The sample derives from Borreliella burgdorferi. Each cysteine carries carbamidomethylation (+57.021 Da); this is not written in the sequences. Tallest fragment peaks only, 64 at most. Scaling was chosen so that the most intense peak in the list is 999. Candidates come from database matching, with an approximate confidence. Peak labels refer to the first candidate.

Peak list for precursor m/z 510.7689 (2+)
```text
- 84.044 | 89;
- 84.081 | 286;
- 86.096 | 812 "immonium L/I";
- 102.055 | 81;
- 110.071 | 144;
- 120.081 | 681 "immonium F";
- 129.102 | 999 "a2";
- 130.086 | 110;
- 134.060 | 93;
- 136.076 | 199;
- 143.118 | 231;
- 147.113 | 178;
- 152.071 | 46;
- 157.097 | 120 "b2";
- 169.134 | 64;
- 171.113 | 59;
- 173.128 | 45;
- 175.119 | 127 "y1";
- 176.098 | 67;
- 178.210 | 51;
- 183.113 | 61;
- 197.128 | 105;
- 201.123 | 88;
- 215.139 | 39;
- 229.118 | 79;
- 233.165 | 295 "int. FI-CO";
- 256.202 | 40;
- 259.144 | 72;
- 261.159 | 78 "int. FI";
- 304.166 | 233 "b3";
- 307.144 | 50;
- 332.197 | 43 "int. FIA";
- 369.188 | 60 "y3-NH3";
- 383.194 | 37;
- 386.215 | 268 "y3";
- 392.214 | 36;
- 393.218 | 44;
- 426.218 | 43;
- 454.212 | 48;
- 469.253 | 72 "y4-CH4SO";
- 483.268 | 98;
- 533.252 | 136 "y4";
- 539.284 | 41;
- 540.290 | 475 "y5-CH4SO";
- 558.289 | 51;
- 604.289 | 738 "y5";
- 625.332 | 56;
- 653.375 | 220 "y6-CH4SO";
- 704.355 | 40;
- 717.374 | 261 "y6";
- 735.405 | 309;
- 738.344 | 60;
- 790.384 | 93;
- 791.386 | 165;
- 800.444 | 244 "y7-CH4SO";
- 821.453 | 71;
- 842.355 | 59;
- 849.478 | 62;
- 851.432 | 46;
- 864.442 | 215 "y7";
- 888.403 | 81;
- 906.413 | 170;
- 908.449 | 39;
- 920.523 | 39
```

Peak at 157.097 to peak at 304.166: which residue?
The gap comes to 147.069. The residue that fits is phenylalanine (F), residue mass 147.068.

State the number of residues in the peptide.
It contains 9 residues.

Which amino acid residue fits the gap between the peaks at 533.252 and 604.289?
Gap: 71.037 | Match: alanine (A) | Residue mass: 71.037

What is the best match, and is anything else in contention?
GVFIAM[Oxidation]PNR (confidence 0.99)

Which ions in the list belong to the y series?
y1, y3, y4, y5, y6 and y7.

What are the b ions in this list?
b2 and b3.

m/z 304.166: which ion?
What appears at m/z 304.166 is b3, namely the first 3 residues (GVF), charge 1+.